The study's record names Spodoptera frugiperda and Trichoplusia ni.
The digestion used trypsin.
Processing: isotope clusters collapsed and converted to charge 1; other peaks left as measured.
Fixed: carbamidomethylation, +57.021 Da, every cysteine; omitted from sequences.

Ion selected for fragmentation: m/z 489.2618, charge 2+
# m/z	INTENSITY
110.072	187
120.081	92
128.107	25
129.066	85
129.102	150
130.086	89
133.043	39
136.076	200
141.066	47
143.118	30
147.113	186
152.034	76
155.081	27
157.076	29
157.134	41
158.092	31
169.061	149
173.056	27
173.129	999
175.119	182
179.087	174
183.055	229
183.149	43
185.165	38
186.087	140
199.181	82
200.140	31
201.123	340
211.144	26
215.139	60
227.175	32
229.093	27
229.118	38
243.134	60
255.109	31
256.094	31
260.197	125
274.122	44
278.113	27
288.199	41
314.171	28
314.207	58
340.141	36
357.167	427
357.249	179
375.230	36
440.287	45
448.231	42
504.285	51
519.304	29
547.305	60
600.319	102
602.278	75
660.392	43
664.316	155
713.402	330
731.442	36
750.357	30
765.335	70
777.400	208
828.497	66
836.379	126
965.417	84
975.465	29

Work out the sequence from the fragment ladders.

The precursor is at m/z 489.2618, its charge is 2+, and its neutral mass is 976.509 Da.

For the y series, read from the C-terminus and start from water plus a proton (19.018):
y1 147.113: +128.095 = K
y2 260.197: +113.084 = L/I
y3 357.249: +97.052 = P
y4 504.285: +147.036 = M(+15.99)
y5 664.316: +160.031 = C(+57.02)
y6 777.400: +113.084 = L/I
From the last y ion up to MH+: 200.12 = a gap consistent with L/I + S, or T + V

In the b series, reading runs from the N-terminus and begins at a proton (1.007):
b2 201.123: +200.116 = a gap consistent with L/I + S, or T + V
b3 314.207: +113.084 = L/I

Sequence with mass gaps: <gap 200.116>LCM[Oxidation]PLK. Any L could be I.

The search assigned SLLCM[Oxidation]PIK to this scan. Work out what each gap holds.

The gap of 200.116 is SL, calculated 200.116.
The whole peptide comes to 976.509 Da, against 976.509 measured.

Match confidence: 0.85
Competing matches: SILCM[Oxidation]PIK 0.15
Interpreted peaks for the leading candidate: 147.113 y1+; 260.197 y2+; 357.249 y3+; 504.285 y4+; 664.316 y5+; 777.400 y6+; 201.123 b2+; 314.207 b3+; 129.102 y1-H2O+; 130.086 y1-NH3+; 440.287 y4-CH4SO+; 600.319 y5-CH4SO+; 713.402 y6-CH4SO+; 173.129 a2+; 133.043 immonium C(cam)